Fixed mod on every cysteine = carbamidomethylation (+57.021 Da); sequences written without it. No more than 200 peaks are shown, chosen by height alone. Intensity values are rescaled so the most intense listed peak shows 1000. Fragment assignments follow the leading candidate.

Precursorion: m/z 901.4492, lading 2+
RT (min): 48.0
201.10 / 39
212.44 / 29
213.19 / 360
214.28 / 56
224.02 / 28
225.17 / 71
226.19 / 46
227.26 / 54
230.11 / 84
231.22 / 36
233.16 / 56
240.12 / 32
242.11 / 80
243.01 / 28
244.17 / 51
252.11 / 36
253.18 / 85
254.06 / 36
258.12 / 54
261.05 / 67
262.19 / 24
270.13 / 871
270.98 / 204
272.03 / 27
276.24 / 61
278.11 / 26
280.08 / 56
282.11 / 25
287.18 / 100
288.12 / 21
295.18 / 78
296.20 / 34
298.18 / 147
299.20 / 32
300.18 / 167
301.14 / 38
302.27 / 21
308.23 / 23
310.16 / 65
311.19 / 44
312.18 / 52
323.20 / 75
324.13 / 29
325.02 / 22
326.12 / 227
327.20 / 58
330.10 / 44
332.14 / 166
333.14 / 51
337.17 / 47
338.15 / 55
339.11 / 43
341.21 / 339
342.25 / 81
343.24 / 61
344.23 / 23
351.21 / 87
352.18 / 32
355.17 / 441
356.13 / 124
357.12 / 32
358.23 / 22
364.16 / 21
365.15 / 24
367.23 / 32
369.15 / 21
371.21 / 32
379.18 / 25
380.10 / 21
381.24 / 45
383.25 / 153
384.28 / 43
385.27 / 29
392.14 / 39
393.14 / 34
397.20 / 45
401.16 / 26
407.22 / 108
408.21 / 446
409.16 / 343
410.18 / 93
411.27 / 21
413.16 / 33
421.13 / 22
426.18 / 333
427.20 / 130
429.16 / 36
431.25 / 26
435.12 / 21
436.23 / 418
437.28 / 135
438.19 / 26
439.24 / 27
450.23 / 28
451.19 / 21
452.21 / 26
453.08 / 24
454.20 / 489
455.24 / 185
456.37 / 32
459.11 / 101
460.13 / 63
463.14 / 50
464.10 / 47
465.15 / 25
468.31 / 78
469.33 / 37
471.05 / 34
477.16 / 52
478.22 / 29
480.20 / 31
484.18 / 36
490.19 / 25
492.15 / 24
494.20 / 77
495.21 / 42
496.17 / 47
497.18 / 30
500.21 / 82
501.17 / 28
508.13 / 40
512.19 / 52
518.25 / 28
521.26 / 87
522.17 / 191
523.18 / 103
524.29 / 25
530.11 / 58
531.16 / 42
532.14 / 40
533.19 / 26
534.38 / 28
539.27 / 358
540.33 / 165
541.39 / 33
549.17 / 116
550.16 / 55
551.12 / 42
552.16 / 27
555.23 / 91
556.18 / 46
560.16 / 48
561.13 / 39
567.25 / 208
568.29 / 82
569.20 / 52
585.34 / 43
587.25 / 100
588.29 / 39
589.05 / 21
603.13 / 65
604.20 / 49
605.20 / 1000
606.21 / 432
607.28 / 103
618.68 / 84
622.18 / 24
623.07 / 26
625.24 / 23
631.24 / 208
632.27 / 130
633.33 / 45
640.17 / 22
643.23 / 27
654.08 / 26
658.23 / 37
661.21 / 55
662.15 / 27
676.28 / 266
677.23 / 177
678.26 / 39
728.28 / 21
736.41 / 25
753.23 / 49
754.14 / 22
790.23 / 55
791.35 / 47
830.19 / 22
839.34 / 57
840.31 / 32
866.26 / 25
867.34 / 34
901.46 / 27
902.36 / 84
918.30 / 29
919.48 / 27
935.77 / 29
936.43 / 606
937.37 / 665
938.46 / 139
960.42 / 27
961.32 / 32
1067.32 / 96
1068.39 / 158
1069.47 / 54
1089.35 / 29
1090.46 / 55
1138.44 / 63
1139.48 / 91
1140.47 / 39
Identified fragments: y3 at 407.22; y4 at 508.13; y5 at 605.20; y6 at 676.28; y7 at 839.34; y8 at 936.43; y9 at 1067.32; y10 at 1138.44; b3 at 242.11; b5 at 454.20; b6 at 567.25; y5-H2O at 587.25; b5-H2O at 436.23; b6-H2O at 549.17; a5 at 426.18; a6 at 539.27; b5-H2O 13C at 437.28; b5 13C at 455.24; b6-H2O 13C at 550.16; b6 13C at 568.29; y5 13C at 606.21; y7 13C at 840.31
Rank 1: LAGPDIPAMPYAPTMEK
Probability correct: 99%
Not ruled out: none close
PTMs: none; Chemical formula: C81H128N18O24S2; Calculated mass: 1800.8790 Da; Explained intensity: 29%; Cleavages seen: 11 of 16; Protein: 2-oxoisovalerate dehydrogenase subunit beta (bfmBAB, P37941); Taxon: Bacillus subtilis; Neutral mass: 1800.884 Da; Order not fixed by the main ion series: L1-G3, P4-D5, M15-K17

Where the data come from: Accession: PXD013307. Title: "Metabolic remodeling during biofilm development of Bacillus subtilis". Sample: Bacillus subtilis subsp. subtilis NCIB 3610 = ATCC 6051 = DSM 10. Sample conditions: strain: NCIB 3610; material: pellicle biofilm cells; time: 32 h. Cleavage enzyme: trypsin. The data were collected using HCD fragmentation. MS2 resolution: low (0.5 m/z tolerance).